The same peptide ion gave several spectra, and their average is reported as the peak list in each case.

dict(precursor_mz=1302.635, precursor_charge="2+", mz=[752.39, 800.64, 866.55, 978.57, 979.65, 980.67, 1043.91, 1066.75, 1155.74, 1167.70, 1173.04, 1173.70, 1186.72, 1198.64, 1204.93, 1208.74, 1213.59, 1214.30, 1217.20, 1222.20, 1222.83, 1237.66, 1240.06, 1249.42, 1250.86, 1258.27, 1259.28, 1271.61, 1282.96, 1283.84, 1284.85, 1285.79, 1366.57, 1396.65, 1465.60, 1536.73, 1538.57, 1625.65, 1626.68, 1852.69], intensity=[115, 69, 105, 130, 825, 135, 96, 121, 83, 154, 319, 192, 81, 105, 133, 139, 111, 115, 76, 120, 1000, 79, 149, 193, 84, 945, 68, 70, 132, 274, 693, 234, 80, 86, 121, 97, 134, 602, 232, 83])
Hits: {"(itraq8)-VNYANISTN(deam)NYALDEVEEVAA": "50%", "(itraq8)-VNYANISTNN(deam)YALDEVEEVAA": "40%"}
Protein's organism: Arabidopsis thaliana
Peak labels for the first candidate:
979.65 b6
1625.65 y15
1626.68 y15 13C
1167.70 b8
1208.74 y11
980.67 b6 13C
1538.57 y14
1282.96 b9
1066.75 b7
752.39 b4
866.55 b5
1396.65 b10
1852.69 y17

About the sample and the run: Organism: Arabidopsis thaliana. The peptide ions were fragmented by CID. The fragment scans are low resolution (about ±0.5 m/z).